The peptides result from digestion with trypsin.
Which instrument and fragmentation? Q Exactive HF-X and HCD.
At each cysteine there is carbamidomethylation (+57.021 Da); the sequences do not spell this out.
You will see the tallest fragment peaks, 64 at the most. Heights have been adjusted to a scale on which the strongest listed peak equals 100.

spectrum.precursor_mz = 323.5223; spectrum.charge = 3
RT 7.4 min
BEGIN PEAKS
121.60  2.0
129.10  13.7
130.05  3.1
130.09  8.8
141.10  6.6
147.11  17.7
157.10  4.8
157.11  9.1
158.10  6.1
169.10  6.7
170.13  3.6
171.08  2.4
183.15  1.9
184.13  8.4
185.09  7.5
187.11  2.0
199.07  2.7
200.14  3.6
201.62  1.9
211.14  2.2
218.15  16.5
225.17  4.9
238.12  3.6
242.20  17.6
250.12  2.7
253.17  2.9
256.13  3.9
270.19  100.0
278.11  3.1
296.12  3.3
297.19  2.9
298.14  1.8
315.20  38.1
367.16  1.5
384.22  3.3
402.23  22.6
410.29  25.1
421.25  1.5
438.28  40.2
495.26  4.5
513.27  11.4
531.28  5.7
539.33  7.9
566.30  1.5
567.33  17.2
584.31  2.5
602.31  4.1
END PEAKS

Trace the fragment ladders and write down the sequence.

The precursor at m/z 323.5223 with charge 3+ has a neutral mass of 967.545 Da.

Reading from the C-terminal end, the y series starts at water plus a proton (19.018):
y1 147.11: +128.09 = K
y2 218.15: +71.04 = A
y3 315.20: +97.05 = P
y4 402.23: +87.03 = S
y5 531.28: +129.05 = E
y6 602.31: +71.03 = A
End of the y ladder to MH+: 366.24 = a gap that this step does not resolve

The b ladder begins at 1.007 (a proton) and is read from the N-terminus:
b2 270.19: +269.18 = perhaps L/I + R (order unknown)
b4 438.28: +168.09 = perhaps A + P (order unknown)
b5 567.33: +129.05 = E

From b 270.19, y 602.31 and the neutral mass: 97.06 = P

Putting the steps together: [269.18 Da]PAESPAK. This is not a full sequence.

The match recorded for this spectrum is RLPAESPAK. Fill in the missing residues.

269.18 = RL (calculated 269.185)
Its calculated mass is 967.545 Da, and the precursor gives 967.545.

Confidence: almost certain, 99%
Ion assignments:
129.10 y1-H2O
130.09 y1-NH3
141.10 int(PA-CO)
147.11 y1
157.10 int(SP-CO)
158.10 y3++
169.10 int(PA)
183.15 int(LP-CO)
184.13 b3++
185.09 int(SP)
200.14 y2-H2O
201.62 y4++
211.14 int(LP)
218.15 y2
238.12 int(SPA-H2O)
242.20 a2
253.17 b2-NH3
256.13 int(SPA)
270.19 b2
297.19 y3-H2O
298.14 int(PAE)
315.20 y3
384.22 y4-H2O
402.23 y4
410.29 a4
421.25 b4-NH3
438.28 b4
513.27 y5-H2O
531.28 y5
539.33 a5
567.33 b5
584.31 y6-H2O
602.31 y6